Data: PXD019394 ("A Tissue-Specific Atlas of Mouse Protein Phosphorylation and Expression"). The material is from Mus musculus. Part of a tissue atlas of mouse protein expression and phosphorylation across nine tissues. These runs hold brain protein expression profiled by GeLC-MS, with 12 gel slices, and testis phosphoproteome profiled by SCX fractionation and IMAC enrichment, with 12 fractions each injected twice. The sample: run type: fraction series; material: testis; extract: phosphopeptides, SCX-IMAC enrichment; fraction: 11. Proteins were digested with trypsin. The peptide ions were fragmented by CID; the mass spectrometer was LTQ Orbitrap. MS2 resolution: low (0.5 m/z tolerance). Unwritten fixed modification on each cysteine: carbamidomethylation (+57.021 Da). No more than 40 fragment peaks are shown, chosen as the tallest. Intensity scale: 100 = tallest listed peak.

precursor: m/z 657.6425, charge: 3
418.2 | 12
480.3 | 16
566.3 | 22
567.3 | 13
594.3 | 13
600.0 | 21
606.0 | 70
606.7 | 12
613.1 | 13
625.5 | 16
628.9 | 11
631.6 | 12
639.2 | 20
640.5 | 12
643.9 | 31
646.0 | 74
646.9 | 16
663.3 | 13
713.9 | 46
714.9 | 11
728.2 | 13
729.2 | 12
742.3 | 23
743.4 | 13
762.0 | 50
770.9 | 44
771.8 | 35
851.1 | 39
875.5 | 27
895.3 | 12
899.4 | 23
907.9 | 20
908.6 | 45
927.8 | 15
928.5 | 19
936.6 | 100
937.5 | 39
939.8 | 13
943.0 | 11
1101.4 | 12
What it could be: {"VGNCNTPKPNFFDFEGK": "99%"}
Elemental formula: C88H127N23O27S; Mass error: +3.3 ppm; Explained intensity: 48%; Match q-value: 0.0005; Order not shown by the fragments: P7-F11, F12-D13, F14-K17
Assigned peaks:
m/z 480.3: y4
m/z 742.3: y6
m/z 663.3: y11^2+
m/z 713.9: y12^2+
m/z 770.9: y13^2+
m/z 851.1: y14^2+
m/z 907.9: y15^2+
m/z 936.6: y16^2+
m/z 646.0: b6
m/z 875.5: b15-H2O^2+
m/z 606.0: y15^3+ or y10-H2O^2+
m/z 646.9: b6 iso1